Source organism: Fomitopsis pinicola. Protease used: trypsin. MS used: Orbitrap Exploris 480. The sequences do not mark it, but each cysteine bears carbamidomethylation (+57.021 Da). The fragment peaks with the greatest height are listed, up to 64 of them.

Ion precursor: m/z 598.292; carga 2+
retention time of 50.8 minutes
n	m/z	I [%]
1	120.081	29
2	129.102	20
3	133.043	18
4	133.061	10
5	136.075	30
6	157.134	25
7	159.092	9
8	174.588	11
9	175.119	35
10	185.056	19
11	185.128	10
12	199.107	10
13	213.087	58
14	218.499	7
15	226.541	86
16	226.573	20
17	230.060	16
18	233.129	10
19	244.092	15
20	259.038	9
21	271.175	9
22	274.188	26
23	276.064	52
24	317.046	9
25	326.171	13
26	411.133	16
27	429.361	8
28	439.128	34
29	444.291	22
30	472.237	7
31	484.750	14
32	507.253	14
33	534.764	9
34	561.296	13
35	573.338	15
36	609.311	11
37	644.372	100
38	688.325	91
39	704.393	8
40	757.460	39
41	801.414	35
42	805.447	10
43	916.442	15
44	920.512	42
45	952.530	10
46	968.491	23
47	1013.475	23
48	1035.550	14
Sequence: CDYIAEGVIR (99%)
Modifications: only the fixed ones
Share of listed intensity explained: 38%
Order not shown by the fragments: G7-I9
Matched peaks:
* 644.37 = y6
* 276.06 = b2
* 920.51 = y8
* 757.46 = y7
* 175.12 = y1
* 439.13 = b3
* 136.08 = Y immonium
* 444.29 = y4
* 133.04 = a1
* 411.13 = a3
* 573.34 = y5
* 1035.55 = y9
* 271.18 = y2-NH3